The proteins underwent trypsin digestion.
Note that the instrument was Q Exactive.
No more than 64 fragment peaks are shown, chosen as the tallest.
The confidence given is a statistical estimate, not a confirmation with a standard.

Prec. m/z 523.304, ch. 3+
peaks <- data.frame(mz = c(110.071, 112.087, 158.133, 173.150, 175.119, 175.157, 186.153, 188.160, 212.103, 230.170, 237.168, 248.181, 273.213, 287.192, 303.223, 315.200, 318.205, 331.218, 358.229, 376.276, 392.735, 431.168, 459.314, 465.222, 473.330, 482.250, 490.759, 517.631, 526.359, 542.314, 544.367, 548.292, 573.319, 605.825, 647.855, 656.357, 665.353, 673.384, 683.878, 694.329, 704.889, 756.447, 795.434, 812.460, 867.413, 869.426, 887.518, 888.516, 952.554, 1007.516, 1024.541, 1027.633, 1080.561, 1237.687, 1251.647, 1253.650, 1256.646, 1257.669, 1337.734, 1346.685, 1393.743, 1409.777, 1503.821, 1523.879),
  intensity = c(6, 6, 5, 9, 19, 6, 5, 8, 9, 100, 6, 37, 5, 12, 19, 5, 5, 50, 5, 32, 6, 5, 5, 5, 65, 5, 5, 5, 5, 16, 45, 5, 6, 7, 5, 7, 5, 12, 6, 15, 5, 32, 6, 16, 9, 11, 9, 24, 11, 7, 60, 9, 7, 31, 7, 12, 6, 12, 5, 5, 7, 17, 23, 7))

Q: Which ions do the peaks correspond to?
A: 376.276 y1, 473.330 y2, 237.168 y2++, 544.367 y3, 756.447 y5, 1237.687 y9, 331.218 b1, 542.314 b3, 656.357 b4, 812.460 b5, 1024.541 b7, 548.292 b8++, 526.359 y3-H2O, 795.434 b5-NH3, 1007.516 b7-NH3, 303.223 a1, 517.631 parent-NH3+++, 212.103 internal PN, 482.250 internal PNNR, 694.329 internal PNNRPD, 112.087 immonium R-NH3, 230.170 tag ion

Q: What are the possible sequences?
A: [TMT6plex]-TPNNRPDAPK[TMT6plex] (confidence 0.99)

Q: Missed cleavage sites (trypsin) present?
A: No site was missed.

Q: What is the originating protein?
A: U3 small nucleolar RNA-associated protein 14 homolog A (UTP14A, Q9BVJ6), residues 541 to 550 (shared; other genes: 1).

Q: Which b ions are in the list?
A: b1, b3, b4, b5, b7 and b8.

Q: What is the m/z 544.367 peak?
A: m/z: 544.367 | Ion: y3 | Description: the last 3 residues (APK), charge 1+